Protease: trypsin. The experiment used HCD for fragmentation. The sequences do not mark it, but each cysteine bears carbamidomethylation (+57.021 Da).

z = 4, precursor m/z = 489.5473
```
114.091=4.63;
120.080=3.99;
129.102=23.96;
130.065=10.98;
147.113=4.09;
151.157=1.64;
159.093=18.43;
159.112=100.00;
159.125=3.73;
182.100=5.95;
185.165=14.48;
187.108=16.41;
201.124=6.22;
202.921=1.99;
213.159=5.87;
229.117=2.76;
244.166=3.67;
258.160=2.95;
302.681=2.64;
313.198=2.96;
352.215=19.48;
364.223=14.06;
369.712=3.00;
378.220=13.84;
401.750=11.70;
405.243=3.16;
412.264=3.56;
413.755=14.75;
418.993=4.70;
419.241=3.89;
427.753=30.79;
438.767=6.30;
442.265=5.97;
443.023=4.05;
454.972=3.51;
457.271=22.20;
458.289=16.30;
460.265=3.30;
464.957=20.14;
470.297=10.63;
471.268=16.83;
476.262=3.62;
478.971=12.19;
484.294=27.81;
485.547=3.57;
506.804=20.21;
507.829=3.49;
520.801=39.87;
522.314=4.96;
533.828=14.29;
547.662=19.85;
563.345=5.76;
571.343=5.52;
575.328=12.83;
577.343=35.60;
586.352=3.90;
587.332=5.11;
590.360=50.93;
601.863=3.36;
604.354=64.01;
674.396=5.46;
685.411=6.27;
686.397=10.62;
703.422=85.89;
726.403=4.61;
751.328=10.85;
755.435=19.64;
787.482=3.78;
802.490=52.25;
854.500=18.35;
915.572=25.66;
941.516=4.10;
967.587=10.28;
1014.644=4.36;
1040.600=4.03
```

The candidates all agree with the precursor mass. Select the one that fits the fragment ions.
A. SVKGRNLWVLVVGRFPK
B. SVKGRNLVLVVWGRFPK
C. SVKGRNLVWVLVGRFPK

Pick A, SVKGRNLWVLVVGRFPK. Matched b and y fragment ions: 21 for A, 10 for B and 15 for C.

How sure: almost certain, 99%
Explained peaks:
159.112,a2
703.422,y6
604.354,y5
802.490,y7
590.360,y15^3+
520.801,b9^2+
577.343,b10^2+
915.572,y8
129.102,y1-18
547.662,y14^3+
352.215,y6^2+
159.093,Imm-W
471.268,b8^2+
187.108,b2
458.289,y8^2+
185.165,int(VL-28)
401.750,y7^2+
686.397,y6-17
213.159,int(VL)
571.343,b15^3+
587.332,y5-17
522.314,b14^3+
1014.644,y9
147.113,y1
443.023,y15^4+
1040.600,b9
120.080,Imm-F
244.166,y2
412.264,int(VVGR)
507.829,y9^2+
460.265,int(VGRF)
369.712,b7-17^2+
313.198,int(VGR)
302.681,y5^2+